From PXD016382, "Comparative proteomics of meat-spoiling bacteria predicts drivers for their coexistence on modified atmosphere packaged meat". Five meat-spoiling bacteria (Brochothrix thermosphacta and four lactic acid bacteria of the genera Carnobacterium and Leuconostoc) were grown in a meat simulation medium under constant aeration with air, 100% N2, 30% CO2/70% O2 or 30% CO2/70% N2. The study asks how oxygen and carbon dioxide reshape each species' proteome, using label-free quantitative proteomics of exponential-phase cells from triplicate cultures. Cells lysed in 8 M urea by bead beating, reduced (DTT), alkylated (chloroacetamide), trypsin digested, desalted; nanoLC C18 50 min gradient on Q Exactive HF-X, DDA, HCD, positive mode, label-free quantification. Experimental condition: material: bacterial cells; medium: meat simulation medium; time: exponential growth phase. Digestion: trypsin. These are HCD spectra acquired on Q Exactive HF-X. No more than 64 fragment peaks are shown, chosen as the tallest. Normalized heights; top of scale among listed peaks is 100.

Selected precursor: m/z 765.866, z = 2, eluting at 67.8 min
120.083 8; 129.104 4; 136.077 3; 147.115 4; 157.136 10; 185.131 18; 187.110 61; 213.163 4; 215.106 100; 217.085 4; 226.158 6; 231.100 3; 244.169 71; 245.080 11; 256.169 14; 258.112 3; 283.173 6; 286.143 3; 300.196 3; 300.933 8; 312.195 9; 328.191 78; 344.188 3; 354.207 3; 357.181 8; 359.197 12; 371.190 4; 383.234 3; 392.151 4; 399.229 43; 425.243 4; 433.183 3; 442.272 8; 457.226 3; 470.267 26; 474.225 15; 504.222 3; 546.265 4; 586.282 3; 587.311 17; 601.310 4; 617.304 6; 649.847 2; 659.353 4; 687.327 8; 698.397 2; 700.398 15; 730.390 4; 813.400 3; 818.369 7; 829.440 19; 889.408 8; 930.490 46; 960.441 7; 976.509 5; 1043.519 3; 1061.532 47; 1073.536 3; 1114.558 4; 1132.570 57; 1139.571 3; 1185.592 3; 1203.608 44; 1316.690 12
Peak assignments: y1 = 147.115, y5 = 698.397, y6 = 829.440, y7 = 976.509, y8 = 1139.571, b2 = 245.080, b3 = 392.151, y1-18 = 129.104, a2 = 217.085, imm F = 120.083, imm Y = 136.077
Likeliest peptide: DEFYFMYQLFK
Estimated probability: 90%
Modified residues: none | Chemical formula: C76H99N13O19S | Theoretical neutral mass: 1529.6901 Da | Explained intensity: 7% | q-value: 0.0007
Probable second peptide in the scan: DVLAAMTELLDDPK [z=2] - b2 = 215.106, y2 = 244.169, b3 = 328.191, y3 = 359.197, b4 = 399.229, b5 = 470.267, y4 = 474.225, y5 = 587.311, b6 = 601.310, y6 = 700.398, y8 = 930.490, y9 = 1061.532, y10 = 1132.570, y11 = 1203.608, y12 = 1316.690